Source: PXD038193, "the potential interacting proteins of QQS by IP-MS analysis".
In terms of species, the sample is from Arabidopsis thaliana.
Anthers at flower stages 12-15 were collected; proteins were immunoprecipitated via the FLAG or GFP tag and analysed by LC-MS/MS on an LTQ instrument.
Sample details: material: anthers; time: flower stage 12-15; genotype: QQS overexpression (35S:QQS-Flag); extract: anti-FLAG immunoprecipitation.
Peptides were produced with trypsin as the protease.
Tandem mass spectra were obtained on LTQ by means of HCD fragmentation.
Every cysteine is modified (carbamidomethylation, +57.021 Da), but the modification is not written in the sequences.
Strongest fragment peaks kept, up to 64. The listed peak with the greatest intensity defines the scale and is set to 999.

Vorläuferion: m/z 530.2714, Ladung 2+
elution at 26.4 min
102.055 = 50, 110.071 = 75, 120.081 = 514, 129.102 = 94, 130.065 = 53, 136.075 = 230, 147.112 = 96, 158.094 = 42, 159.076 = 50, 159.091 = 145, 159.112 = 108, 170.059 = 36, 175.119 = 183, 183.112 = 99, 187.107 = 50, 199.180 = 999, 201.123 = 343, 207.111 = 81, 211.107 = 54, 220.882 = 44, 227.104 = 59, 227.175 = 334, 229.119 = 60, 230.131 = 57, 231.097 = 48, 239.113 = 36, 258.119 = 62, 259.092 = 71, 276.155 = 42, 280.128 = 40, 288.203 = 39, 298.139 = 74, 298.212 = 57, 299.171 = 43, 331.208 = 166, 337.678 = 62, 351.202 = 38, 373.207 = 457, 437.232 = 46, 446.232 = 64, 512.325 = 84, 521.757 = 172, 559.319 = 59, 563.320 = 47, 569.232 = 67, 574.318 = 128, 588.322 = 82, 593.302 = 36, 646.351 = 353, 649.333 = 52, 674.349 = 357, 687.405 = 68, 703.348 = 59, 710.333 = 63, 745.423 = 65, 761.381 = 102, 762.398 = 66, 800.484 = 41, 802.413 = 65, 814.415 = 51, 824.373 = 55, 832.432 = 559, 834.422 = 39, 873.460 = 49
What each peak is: imm(H) = 110.071 | imm(Y) = 136.075 | y1-NH3 = 158.094 | imm(W) = 159.091 | y1 = 175.119 | a2 = 230.131 | b2 = 258.119 | y2 = 288.203 | y7++ = 437.232 | parent-NH3++ = 521.757 | y4 = 588.322 | y5 = 703.348 | y6 = 802.413 | y7 = 873.460
Interpretation: WAVDHYIR [fairly high, 90%]
Modifications: none; Theoretical neutral mass: 1058.5298 Da; Mass error: -1.4 ppm; Bonds covered: 6 of 7; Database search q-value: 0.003; Order taken from the database: H5-Y6